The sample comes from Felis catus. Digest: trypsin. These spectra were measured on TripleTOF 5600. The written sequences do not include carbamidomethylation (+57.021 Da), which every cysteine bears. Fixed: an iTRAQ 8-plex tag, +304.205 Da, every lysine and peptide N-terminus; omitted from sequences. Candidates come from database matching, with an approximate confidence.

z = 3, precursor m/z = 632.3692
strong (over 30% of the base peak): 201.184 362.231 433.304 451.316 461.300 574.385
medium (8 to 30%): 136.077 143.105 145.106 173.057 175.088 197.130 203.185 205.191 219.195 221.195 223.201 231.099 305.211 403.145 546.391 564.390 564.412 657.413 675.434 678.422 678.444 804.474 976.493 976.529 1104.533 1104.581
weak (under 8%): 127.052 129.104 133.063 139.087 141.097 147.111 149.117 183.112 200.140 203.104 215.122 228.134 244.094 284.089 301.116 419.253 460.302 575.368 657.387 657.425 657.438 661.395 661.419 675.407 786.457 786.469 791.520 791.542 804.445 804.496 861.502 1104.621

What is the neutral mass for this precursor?
Using (m/z − 1.00728) × 3, the mass is 1894.086 Da.

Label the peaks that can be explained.
mz,ion
451.32,y1+
564.41,y2+
678.44,y3+
791.52,y4+
460.30,y5++
362.23,b1+
461.30,b2+
574.39,b3+
675.43,b4+
804.47,b5+
861.50,b6+
976.53,b7+
1104.58,b8+
661.42,y3-NH3+
657.43,b4-H2O+
786.47,b5-H2O+
433.30,a2+
546.39,a3+
173.06,int(GD)
200.14,int(LN-CO)
203.10,int(TE-CO)
228.13,int(LN)
231.10,int(TE)
244.09,int(DQ)
301.12,int(GDQ)
403.15,int(TEGD)
305.21,tag ion

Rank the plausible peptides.
GVITEGDQLNIK
Certainty: very strong, 99%

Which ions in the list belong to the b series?
b1, b2, b3, b4, b5, b6, b7 and b8.